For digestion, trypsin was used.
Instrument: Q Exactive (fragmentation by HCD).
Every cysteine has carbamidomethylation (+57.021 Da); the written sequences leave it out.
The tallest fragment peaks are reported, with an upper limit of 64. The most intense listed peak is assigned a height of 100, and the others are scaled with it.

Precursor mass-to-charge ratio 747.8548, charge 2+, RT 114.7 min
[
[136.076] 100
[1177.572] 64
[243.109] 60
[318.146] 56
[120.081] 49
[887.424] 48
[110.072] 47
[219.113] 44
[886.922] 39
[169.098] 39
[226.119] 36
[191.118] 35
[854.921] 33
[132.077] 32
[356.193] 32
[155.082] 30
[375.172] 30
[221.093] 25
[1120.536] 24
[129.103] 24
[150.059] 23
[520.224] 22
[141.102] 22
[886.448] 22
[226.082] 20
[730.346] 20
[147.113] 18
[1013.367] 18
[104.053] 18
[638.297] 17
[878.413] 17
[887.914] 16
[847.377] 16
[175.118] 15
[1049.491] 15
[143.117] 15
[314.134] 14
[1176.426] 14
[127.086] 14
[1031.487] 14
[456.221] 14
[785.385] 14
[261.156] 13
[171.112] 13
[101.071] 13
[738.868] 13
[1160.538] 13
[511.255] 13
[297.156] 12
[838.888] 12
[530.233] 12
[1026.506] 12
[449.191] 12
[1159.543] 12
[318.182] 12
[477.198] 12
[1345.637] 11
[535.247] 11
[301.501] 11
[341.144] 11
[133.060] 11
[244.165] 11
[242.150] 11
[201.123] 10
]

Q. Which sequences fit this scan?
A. YGSNLIHTYAGPAM
Reliability: secure

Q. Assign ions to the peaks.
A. Imm-Y (136.076), b11 (1177.572), y3 (318.146), Imm-H (110.072), AGP internal (226.119), y4 (375.172), b2 (221.093), b10 (1120.536), y1 (150.059), b8 (886.448), Imm-M (104.053), y8 (847.377), b9 (1049.491), b9-H2O (1031.487), b7 (785.385), b11-NH3 (1160.538), AGPA internal (297.156), b11-H2O (1159.543), b13 (1345.637), b5 (535.247)